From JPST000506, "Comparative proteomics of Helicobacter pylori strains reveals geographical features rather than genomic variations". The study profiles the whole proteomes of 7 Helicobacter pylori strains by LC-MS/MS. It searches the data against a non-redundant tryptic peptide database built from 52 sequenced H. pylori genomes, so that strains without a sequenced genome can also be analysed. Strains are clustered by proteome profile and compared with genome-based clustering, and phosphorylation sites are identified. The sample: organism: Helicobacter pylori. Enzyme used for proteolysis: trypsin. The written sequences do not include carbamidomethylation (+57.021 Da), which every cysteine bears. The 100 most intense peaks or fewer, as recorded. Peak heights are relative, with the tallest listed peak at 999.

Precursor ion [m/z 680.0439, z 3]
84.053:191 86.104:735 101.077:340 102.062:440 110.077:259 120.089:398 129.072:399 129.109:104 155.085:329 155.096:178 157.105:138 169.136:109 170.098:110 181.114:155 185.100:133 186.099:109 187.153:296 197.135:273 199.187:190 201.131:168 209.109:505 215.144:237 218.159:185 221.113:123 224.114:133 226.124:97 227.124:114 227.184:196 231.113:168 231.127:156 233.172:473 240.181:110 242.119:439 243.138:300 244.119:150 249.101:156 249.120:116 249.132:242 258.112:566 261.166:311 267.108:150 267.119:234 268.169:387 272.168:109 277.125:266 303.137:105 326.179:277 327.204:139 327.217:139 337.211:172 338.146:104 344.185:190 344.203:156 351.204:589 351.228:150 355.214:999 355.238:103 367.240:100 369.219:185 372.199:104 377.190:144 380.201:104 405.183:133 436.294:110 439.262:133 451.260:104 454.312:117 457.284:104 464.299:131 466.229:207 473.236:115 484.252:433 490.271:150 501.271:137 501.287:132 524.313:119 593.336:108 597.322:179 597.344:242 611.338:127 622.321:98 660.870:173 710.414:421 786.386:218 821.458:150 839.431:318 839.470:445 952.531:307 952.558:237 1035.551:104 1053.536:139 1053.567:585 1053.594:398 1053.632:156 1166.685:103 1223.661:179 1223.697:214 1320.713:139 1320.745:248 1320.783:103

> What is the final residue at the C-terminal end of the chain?
Lysine (K).

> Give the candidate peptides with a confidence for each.
GAEFLISPGLTIELLEHAK (confident)

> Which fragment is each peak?
y2-NH3+: 201.131
y2+: 218.159
int(SPG): 242.119
b3+: 258.112
int(PGL): 268.169
int(TIE-H2O): 326.179
int(EHA): 338.146
int(TIE): 344.185
y3+: 355.214
int(PGLT): 369.219
a4+: 377.190
int(LEH): 380.201
b4+: 405.183
y4-H2O+: 466.229
y4+: 484.252
y5+: 597.344
int(PGLTIE): 611.338
y12++: 660.870
y6+: 710.414
y7-H2O+: 821.458
y7+: 839.470
y8+: 952.558
y9-H2O+: 1035.551
y9+: 1053.594
y10+: 1166.685
y11+: 1223.697
y12+: 1320.745

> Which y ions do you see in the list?
y2, y3, y4, y5, y6, y7, y8, y9, y10, y11 and y12.